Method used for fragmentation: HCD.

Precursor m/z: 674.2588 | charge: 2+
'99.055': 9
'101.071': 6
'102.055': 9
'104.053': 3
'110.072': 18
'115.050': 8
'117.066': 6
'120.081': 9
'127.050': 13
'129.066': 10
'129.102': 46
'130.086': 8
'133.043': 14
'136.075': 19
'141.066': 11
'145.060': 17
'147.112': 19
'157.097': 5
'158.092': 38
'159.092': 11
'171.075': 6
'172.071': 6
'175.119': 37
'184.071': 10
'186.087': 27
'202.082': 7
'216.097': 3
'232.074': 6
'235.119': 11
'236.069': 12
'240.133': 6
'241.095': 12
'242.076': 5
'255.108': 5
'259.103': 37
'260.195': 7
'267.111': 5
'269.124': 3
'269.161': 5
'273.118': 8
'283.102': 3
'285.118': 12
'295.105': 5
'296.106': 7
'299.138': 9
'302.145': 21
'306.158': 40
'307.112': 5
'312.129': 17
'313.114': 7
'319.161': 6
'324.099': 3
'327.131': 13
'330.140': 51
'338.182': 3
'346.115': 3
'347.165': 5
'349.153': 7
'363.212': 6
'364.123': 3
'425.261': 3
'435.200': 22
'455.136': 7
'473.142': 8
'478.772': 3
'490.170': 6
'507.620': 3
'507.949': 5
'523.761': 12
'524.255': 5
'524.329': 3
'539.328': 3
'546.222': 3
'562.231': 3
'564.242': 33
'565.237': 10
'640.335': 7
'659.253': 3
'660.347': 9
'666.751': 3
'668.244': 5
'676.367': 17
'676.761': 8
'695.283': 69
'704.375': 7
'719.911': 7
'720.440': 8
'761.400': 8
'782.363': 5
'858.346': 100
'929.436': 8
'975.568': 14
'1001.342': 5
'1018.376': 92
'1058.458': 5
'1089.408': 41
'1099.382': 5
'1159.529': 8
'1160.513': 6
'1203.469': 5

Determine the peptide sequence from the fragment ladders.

Precursor record: m/z 674.2588 | charge 2+ | neutral mass 1346.503 Da.

y series, C-terminal residue first, counted from water plus a proton (19.018):
y1 175.119: +156.101 = R
y2 306.158: +131.039 = M
y3 435.200: +129.042 = E
y4 564.242: +129.042 = E
y5 695.283: +131.041 = M
y6 858.346: +163.063 = Y
y7 1018.376: +160.030 = C(+57.02)
y8 1089.408: +71.032 = A
Subtracting the last y ion from MH+: 258.10 = tentatively E + E

b ladder, starting at 1.007 for a proton, read from the N-terminus:
b2 145.060: +144.053 = a gap that fits G + S (order open)
b3 259.103: +114.043 = N
b4 330.140: +71.037 = A
b5 490.170: +160.030 = C(+57.02)

Together the steps give {144.053}NAC[+57.0215]YMEEMR, with each open stretch written as its mass.

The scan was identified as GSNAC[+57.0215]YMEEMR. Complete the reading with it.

GS weighs 144.053, for the gap of 144.053.
The peptide's calculated mass is 1346.505 Da.

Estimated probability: 99%
Matched peaks: 858.346: y6 | 1018.376: y7 | 695.283: y5 | 330.140: b4 | 1089.408: y8 | 306.158: y2 | 158.092: y1-17 | 175.119: y1 | 259.103: b3 | 564.242: y4 | 186.087: int. NA | 435.200: y3 | 302.145: a4 | 136.075: Imm-Y | 312.129: b4-18 | 145.060: b2 | 133.043: Imm-C(cam) | 127.050: b2-18 | 241.095: b3-18 | 184.071: int. SN-18 | 102.055: Imm-E | 273.118: int. SNA | 473.142: b5-17 | 313.114: b4-17 | 296.106: int. C[+57.0215]Y-28 | 202.082: int. SN | 232.074: int. AC[+57.0215] | 490.170: b5 | 117.066: a2 | 255.108: int. SNA-18 | 242.076: b3-17 | 1001.342: y7-17 | 324.099: int. C[+57.0215]Y | 346.115: int. NAC[+57.0215] | 104.053: Imm-M